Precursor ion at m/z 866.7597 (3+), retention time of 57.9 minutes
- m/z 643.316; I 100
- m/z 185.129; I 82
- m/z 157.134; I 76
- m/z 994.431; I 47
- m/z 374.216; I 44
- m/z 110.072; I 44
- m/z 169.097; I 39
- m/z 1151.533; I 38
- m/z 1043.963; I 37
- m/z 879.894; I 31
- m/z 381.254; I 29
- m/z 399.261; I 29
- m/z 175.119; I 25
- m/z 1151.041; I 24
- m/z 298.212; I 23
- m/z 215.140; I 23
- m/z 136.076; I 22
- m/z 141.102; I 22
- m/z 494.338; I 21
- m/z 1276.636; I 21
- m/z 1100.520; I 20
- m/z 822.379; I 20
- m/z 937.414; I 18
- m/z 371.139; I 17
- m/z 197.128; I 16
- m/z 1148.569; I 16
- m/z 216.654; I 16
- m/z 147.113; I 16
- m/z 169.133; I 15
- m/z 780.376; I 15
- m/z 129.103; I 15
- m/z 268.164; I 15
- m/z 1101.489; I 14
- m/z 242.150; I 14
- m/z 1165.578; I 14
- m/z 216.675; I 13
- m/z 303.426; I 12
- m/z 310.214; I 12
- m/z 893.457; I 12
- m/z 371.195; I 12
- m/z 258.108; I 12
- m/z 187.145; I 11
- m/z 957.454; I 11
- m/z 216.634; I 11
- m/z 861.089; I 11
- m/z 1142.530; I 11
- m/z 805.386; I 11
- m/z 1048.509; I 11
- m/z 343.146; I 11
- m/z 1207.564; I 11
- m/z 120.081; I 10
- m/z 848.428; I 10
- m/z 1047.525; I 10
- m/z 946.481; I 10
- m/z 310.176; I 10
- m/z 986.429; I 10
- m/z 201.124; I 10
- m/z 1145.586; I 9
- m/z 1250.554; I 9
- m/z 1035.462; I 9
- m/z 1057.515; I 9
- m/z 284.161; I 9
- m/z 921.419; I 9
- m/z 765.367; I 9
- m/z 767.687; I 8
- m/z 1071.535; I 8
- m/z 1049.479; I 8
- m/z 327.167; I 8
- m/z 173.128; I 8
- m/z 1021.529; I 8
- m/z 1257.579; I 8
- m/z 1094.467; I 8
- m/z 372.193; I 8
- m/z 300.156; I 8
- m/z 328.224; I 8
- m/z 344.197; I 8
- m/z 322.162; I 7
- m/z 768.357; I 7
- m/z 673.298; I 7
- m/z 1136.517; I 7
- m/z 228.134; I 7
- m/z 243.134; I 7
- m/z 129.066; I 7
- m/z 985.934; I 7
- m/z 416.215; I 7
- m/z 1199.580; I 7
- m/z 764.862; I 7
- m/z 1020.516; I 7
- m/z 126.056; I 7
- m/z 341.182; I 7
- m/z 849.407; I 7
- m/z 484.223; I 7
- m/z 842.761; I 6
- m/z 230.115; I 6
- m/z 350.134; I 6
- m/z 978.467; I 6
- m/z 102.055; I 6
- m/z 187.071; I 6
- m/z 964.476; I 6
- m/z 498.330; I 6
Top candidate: AILTLVNN[+0.9840]DDRDSYNLHPGDAQR (fairly confident)
PTMs: deamidation on N8
Formula: C109H172N34O40
Calculated mass: 2597.2470 Da
Matched intensity: 59%
Bonds covered: 14 of 22
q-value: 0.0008
Precursor neutral mass: 2597.257 Da
Order not shown by the fragments: A1-I2, R11-N15, P18-D20, A21-Q22
Peaks accounted for: y6 = 643.316; b2 = 185.129; a2 = 157.134; y17²⁺ = 994.431; y3 = 374.216; H immonium = 110.072; y20²⁺ 13C = 1151.533; y18²⁺ = 1043.963; y15²⁺ = 879.894; b4-H2O = 381.254; b4 = 399.261; y1 = 175.119; y20²⁺ = 1151.041; b3 = 298.212; internal LT = 215.140; Y immonium = 136.076; b5-H2O = 494.338; y19²⁺ = 1100.520; y14²⁺ = 822.379; y16²⁺ = 937.414; internal LT-H2O = 197.128; y7 = 780.376; internal ILT-H2O = 310.214; y8 = 893.457; internal LT-CO = 187.145; parent-NH3³⁺ = 861.089; y20-NH3²⁺ = 1142.530; y21³⁺ = 805.386; y21²⁺ = 1207.564; y18-NH3²⁺ = 1035.462; y13²⁺ 13C = 765.367; y20³⁺ = 767.687; internal ILT = 328.224; y6²⁺ = 322.162; internal NL = 228.134; y13²⁺ = 764.862; b17²⁺ = 978.467; internal DA = 187.071

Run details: enzyme=trypsin. Tandem mass spectra were obtained by HCD.